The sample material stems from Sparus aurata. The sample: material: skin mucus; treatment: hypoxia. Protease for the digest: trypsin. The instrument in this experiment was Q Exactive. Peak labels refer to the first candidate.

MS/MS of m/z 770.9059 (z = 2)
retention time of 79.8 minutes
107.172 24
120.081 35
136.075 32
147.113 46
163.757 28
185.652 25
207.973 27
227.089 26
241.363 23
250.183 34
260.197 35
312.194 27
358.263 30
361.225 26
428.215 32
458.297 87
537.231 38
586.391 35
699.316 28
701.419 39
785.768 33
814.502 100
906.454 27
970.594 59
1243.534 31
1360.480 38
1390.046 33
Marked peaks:
147.113 y1+
260.197 y2+
458.297 y4+
586.391 y5+
701.419 y6+
814.502 y7+
970.594 y9+
312.194 int PTL
Proposed peptide: (-17.03)-QLADC(+57.02)GVLDKPTLK
Posterior probability: 99%
Other candidates: nothing close
Modified residues: cyclisation to pyroglutamate on the N-terminus and carbamidomethylation on C5
Chemical formula: C67H113N17O22S
Theoretical neutral mass: 1539.7967 Da
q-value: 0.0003
Species: Sparus aurata
Precursor neutral mass: 1539.797 Da
Stretches of unproven order: Q1-C5, G6-V7, P11-T12